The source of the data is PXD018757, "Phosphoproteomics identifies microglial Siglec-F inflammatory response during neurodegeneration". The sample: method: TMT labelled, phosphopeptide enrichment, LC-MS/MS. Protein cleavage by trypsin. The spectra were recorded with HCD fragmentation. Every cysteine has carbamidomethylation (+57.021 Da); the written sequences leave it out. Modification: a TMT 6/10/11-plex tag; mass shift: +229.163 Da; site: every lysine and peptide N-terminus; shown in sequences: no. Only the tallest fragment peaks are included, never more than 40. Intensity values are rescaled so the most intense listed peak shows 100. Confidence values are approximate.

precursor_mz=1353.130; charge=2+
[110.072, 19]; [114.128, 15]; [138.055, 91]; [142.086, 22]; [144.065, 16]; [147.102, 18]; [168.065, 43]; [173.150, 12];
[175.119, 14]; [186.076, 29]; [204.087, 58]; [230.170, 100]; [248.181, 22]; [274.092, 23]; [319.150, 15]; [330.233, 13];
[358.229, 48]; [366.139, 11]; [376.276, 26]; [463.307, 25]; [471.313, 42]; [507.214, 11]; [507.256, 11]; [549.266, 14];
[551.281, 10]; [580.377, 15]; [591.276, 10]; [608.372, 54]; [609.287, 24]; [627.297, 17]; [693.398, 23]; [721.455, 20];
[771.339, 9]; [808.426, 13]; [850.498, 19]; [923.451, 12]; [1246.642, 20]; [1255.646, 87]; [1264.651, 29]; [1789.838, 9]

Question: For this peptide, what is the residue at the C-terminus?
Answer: Lysine (K)

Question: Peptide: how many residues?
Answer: Its length is 19 residues.

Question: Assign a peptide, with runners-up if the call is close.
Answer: QLHIEGAS(+79.97)LELS(+79.97)DDDTESK (prob. 0.99)

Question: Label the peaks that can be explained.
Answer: [(376.28, "y1"), (463.31, "y2"), (693.40, "y4"), (808.43, "y5"), (923.45, "y6"), (358.23, "b1"), (471.31, "b2"), (608.37, "b3"), (721.46, "b4"), (850.50, "b5"), (330.23, "a1"), (580.38, "a3"), (110.07, "immonium H"), (230.17, "cleaved tag")]

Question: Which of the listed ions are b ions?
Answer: b1, b2, b3, b4 and b5.